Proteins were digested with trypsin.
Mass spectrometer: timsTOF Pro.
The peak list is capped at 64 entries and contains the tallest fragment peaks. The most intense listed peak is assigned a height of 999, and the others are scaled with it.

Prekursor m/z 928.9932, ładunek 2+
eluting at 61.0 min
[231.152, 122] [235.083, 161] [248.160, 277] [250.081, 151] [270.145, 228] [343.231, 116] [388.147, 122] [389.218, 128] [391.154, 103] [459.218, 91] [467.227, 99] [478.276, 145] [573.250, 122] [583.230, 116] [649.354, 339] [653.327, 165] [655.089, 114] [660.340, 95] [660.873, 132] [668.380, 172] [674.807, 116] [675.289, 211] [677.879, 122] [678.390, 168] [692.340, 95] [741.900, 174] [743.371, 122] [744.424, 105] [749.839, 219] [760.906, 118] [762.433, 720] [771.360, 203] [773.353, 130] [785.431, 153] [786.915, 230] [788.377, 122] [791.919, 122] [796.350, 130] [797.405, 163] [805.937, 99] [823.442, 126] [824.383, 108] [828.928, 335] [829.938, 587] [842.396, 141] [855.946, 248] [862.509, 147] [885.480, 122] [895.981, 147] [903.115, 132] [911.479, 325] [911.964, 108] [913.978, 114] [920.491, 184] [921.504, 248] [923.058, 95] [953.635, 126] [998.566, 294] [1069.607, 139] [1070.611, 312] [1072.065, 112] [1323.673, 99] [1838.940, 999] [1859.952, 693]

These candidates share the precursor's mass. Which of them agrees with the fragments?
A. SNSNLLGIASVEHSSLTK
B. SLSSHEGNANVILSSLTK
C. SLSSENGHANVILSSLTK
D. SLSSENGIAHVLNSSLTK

D - SLSSENGIAHVLNSSLTK. Count of matched b and y ions: 3 for A, 6 for B, 7 for C and 12 for D.

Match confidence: high
Peak identities: 762.433 = y7; 649.354 = y6; 828.928 = y16^2; 998.566 = y9; 248.160 = y2; 855.946 = b17^2; 270.145 = b3-18; 675.289 = b7; 771.360 = b8-17; 920.491 = precursor-17^2; 741.900 = y14^2; 668.380 = y13-18^2; 653.327 = b13-17^2; 785.431 = y15^2; 842.396 = b9-17; 1069.607 = y10; 388.147 = internal SENG; 788.377 = b8; 885.480 = y17^2; 343.231 = y3-18; 744.424 = y7-18